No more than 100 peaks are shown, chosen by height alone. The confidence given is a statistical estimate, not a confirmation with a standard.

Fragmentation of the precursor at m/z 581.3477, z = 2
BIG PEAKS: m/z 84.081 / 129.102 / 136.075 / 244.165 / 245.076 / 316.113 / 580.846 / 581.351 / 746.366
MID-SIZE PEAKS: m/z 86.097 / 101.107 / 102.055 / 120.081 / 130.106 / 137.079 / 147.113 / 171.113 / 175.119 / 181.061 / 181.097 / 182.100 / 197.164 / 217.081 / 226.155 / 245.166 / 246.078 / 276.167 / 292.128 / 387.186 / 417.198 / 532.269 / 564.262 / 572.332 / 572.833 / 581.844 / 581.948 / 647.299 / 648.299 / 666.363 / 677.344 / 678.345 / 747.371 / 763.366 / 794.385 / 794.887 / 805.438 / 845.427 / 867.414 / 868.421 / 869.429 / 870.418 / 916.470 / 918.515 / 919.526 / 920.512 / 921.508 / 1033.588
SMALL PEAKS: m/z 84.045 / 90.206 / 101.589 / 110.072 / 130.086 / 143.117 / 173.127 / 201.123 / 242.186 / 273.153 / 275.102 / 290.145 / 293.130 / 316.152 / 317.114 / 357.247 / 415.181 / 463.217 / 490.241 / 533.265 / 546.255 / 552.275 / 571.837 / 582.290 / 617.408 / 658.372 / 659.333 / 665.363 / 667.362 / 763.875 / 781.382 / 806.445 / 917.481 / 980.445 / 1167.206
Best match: KITSDIFIPK (0.99)
Modifications: none; Chemical formula: C55H92N12O15; Precursor error: +0.3 ppm; Backbone bonds with an ion: 7 of 9; Protein: Ribonuclease R (rnr, A0ABM5M0Y5); Species: Bacillus atrophaeus
Explained peaks:
* 147.11 = y1
* 244.17 = y2
* 357.25 = y3
* 617.41 = y5
* 920.51 = y8
* 1033.59 = y9
* 242.19 = b2
* 273.15 = b5^2
* 658.37 = b6
* 805.44 = b7
* 918.52 = b8
* 129.10 = y1-H2O
* 130.09 = y1-NH3
* 226.16 = y2-H2O
* 101.11 = a1
* 572.33 = precursor-H2O^2
* 572.83 = precursor-NH3^2
* 316.15 = internal-SDI
* 417.20 = internal-ITSD
* 463.22 = internal-SDIF
* 84.08 = immonium K-NH3
* 86.10 = immonium L/I
* 120.08 = immonium F
* 130.11 = y1-H2O 13C
* 245.17 = y2 13C
* 806.45 = b7 13C
* 919.53 = b8 13C
* 921.51 = y8 13C

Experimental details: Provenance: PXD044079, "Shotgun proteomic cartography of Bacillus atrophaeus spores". organism=Bacillus atrophaeus ATCC 9372. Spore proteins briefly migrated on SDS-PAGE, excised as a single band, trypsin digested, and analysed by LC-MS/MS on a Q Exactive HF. Sample conditions: strain: ATCC 9372; material: spores; extract: SDS-PAGE single band, trypsin digest. The proteins underwent trypsin digestion. MS/MS acquired on Q Exactive HF.